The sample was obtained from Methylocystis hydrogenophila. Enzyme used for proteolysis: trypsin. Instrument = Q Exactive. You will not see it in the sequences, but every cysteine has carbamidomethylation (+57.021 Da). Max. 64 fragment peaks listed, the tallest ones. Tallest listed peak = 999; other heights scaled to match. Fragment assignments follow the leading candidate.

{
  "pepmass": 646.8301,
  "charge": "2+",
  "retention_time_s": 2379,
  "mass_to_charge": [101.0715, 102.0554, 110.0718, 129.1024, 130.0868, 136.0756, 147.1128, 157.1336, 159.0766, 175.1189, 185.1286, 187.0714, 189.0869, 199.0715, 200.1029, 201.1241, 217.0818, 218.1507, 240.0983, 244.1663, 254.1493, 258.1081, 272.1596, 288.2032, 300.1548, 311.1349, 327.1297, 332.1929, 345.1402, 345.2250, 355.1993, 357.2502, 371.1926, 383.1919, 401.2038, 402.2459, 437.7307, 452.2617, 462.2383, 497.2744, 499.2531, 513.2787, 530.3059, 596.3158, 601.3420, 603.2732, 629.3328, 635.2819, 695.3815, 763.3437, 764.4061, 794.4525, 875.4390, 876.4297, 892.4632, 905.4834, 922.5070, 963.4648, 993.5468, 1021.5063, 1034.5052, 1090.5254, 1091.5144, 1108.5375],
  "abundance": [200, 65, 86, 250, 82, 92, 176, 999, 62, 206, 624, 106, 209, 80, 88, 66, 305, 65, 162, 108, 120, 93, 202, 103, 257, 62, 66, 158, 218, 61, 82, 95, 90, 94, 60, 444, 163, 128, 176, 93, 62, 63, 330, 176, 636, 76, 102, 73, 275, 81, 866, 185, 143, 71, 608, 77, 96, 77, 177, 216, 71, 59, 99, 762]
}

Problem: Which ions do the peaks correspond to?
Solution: 157.1336 -> a2, 764.4061 -> y7, 1108.5375 -> y10, 601.3420 -> y6, 185.1286 -> b2, 892.4632 -> y8, 402.2459 -> y4, 530.3059 -> y5, 217.0818 -> internal SE, 345.1402 -> internal SEQ, 1021.5063 -> y9, 189.0869 -> internal SE-CO, 175.1189 -> y1, 272.1596 -> b3, 101.0715 -> immonium Q, 240.0983 -> internal EQ-H2O, 875.4390 -> y8-NH3, 254.1493 -> b3-H2O, 244.1663 -> a3, 288.2032 -> y2, 1091.5144 -> y10-NH3, 383.1919 -> b4-H2O, 258.1081 -> internal EQ, 136.0756 -> immonium Y, 200.1029 -> internal AQ, 199.0715 -> internal SE-H2O, 327.1297 -> internal SEQ-H2O, 201.1241 -> internal LS, 102.0554 -> immonium E, 513.2787 -> y5-NH3, 345.2250 -> y3, 401.2038 -> b4, 1090.5254 -> y10-H2O

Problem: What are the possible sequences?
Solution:
#1 ALSEQYAQGGLR (prob. 0.99)

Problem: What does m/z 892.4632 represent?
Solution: Peak m/z 892.4632 -> y8: the last 8 residues (QYAQGGLR), charge 1+.

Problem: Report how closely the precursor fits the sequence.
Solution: m/z calculated: 646.8333. Resulting error: -5.0 ppm.

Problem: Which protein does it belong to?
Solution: histidine kinase (F7D13_03815, A0ABX6EGY3, Methylocystis rosea), residues 56 to 67; the same sequence is also encoded elsewhere (other genes: 1).